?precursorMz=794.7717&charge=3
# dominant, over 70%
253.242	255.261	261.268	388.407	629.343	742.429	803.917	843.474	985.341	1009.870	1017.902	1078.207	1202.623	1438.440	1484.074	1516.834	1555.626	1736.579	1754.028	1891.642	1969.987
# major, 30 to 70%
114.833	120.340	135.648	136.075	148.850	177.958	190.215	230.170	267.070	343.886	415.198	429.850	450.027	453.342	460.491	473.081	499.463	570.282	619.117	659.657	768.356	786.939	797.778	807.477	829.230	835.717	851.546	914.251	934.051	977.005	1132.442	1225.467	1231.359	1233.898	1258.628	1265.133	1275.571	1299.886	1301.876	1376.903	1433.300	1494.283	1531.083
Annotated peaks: 807.477 y5 | 629.343 b4 | 742.429 b5 | 843.474 b6 | 1202.623 b9 | 136.075 imm(Y) | 230.170 tag ion
Plausible peptides:
1) [TMT6plex]-DQGVLTLMDPYLTTTQK[TMT6plex] (highly likely, 90%)
Modifications: a TMT 6/10/11-plex tag on the N-terminus and a TMT 6/10/11-plex tag on K17
Formula: C100[13C]8H178N22[15N]2O33S
Explained intensity: 13%
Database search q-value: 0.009
Protein: Uncharacterized protein (MGAL_10B045587, A0A8B6D2K8)
Protein's organism: Mytilus galloprovincialis
Neutral mass: 2381.293 Da

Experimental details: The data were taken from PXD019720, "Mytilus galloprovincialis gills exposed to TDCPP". The sample material stems from Mytilus galloprovincialis. The protease used was trypsin. Run on LTQ Orbitrap Elite.